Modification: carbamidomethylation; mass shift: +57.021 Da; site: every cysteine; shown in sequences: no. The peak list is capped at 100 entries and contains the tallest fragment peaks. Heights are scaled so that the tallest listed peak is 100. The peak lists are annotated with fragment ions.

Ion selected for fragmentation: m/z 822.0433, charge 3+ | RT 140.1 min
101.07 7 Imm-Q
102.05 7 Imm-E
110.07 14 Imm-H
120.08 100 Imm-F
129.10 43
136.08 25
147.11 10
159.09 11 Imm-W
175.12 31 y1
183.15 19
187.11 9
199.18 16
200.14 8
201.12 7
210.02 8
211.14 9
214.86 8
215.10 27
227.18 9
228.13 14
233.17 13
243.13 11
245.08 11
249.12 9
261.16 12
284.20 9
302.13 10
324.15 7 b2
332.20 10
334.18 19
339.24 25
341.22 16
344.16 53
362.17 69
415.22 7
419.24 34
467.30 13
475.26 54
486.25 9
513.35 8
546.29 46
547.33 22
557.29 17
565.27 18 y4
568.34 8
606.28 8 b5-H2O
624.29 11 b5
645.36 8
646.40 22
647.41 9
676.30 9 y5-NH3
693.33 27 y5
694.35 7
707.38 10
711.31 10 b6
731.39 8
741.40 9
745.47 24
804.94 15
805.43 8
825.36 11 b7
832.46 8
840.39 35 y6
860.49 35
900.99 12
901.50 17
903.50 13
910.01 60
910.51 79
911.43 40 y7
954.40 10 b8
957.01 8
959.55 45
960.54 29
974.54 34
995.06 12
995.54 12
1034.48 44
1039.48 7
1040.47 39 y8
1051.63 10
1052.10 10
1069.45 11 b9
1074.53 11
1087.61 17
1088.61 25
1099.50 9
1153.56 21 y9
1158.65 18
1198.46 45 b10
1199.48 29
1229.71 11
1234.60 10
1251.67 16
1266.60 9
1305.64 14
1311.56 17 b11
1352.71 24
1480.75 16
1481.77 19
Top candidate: HWNSVSNEDEIIEAFQQFDR (99%)
PTMs: none; Calculated monoisotopic mass: 2463.1091 Da; Share of listed intensity explained: 25%; Measured neutral mass: 2463.108 Da; Order taken from the database: H1-W2, N3-V5, Q17-D19

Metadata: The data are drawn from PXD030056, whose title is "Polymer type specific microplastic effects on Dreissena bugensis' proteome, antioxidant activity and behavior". Sample: Dreissena rostriformis bugensis. Conditions of this sample: material: digestive gland. Digestion was done with trypsin. For these measurements the instrument was Q Exactive HF-X.